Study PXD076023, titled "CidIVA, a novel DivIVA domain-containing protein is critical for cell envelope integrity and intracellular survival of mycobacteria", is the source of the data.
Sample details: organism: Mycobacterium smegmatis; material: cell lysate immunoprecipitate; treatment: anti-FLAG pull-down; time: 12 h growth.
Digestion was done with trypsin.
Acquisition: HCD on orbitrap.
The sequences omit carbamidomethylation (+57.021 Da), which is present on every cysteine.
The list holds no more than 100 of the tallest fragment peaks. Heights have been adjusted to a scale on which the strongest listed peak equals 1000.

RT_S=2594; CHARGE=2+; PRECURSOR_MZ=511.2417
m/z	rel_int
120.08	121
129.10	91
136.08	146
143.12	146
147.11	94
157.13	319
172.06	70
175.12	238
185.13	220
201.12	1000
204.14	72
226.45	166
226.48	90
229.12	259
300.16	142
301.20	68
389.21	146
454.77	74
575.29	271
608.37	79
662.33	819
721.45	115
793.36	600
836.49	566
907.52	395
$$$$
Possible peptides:
1) DLMSWVDR - 99%
Modified residues: none
Chemical formula: C44H68N12O14S
Error: -1.0 ppm
Explained intensity: 53%
Fragment ions:
  201.12 a2
  662.33 y5
  793.36 y6
  575.29 y4
  229.12 b2
  175.12 y1
  389.21 y3